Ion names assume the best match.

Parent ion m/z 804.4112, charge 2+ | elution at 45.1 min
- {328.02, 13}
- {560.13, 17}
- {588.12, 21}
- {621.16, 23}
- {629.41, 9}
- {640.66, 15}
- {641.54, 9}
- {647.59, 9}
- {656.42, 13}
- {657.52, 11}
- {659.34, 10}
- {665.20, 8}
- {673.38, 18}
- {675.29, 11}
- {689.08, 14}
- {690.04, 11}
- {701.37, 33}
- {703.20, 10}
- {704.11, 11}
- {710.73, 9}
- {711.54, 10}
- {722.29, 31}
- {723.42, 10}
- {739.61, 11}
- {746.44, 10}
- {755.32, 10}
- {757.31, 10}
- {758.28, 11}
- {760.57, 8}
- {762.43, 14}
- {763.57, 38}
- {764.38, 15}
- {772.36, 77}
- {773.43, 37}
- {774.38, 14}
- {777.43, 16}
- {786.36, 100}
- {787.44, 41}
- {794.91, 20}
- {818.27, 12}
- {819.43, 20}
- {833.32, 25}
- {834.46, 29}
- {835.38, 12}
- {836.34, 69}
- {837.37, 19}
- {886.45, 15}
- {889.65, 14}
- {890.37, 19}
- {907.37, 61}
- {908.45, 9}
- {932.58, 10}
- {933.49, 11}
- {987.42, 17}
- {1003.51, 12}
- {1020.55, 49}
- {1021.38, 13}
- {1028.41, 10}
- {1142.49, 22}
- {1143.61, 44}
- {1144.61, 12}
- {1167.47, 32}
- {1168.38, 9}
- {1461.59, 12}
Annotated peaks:
ion	m/z
b(7)	772.36
y(7)	836.34
y(8)	907.37
y(9)	1020.55
b(7) isotope	773.43
b(6)	701.37
y(10)	1167.47
y(6)	722.29
y(5)	621.16
b(5)	588.12
y(8)-NH3	890.37
y(7) isotope	837.37
a(6)	673.38
b(9)	987.42
b(8)	886.45
y(9) isotope	1021.38
b(3)	328.02
y(7)-H2O	818.27
b(13)	1461.59
y(6) isotope	723.42
y(8) isotope	908.45
y(10) isotope	1168.38
Call: IVDLM(ox)LANTNNM(ox)VK
Estimated confidence: confident
Elemental formula: C67H118N18O23S2
Monoisotopic mass: 1606.8059 Da
Mass error: +1.2 ppm
Bonds covered: 8 of 13
Measured neutral mass: 1606.808 Da
Stretches of unproven order: I1-D3, N10-V13

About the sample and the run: Proteins were subjected to digestion with trypsin. MS2 spectra: CID, acquired on LTQ Orbitrap Velos. Fragment tolerance: 0.5 m/z.